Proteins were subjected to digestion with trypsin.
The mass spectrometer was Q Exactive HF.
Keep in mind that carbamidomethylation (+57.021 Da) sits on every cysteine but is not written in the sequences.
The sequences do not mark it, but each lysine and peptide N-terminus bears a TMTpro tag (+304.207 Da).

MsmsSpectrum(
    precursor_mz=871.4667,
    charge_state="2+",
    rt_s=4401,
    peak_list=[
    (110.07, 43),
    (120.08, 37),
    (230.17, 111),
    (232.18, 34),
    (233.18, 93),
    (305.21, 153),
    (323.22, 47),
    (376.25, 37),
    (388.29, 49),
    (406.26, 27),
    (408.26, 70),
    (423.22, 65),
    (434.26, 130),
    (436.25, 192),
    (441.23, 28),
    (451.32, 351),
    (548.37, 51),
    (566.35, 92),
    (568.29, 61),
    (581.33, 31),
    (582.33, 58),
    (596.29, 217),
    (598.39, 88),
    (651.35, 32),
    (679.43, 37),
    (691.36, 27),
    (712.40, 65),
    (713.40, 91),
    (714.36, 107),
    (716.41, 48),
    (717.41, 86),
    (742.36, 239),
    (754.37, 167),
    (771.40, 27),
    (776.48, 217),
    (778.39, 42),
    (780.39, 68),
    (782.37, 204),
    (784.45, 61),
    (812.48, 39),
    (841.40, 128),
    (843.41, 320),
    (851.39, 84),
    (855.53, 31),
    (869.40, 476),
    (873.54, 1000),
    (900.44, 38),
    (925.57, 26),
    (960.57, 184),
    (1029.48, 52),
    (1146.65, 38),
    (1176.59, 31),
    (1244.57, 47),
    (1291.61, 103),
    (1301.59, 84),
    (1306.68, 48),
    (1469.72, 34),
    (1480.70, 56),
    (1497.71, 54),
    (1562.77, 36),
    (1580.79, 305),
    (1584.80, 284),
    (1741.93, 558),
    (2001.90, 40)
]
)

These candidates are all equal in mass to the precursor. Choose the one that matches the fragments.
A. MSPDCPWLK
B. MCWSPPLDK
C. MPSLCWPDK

The peptide is MCWSPPLDK (B). Matched b and y ions by option: 4 for A, 14 for B and 6 for C.

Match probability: 99%
Fragment annotation: {"tag ion": 305.21, "a1": 408.26, "int PPLD": 423.22, "b1": 436.25, "y1": 451.32, "y2": 566.35, "a2": 568.29, "b2": 596.29, "y3": 679.43, "a3": 754.37, "y4": 776.48, "b3": 782.37, "a4": 841.40, "b4-18": 851.39, "y5-18": 855.53, "b4": 869.40, "y5": 873.54, "y6": 960.57, "y7": 1146.65, "b7": 1176.59, "b8": 1291.61, "y8": 1306.68, "parent": 1741.93}